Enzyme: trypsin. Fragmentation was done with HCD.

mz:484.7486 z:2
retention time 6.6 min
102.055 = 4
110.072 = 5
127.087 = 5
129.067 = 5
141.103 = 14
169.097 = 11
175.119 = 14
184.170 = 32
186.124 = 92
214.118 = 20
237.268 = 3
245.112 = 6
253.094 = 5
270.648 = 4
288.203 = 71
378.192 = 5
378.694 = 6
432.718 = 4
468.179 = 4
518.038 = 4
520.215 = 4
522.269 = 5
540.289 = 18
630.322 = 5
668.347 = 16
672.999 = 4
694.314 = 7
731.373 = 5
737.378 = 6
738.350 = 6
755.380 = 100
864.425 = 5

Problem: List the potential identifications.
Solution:
  NVSQHDLR (0.99)

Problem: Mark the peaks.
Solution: 175.119 [y1] | 288.203 [y2] | 540.289 [y4] | 270.648 [y4 2+] | 668.347 [y5] | 755.380 [y6] | 378.192 [y6 2+] | 214.118 [b2] | 738.350 [y6-NH3] | 186.124 [a2] | 253.094 [internal-HD] | 110.072 [immonium H]

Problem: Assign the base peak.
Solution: At m/z 755.380: y6, corresponding to the last 6 residues (SQHDLR), charge 1+.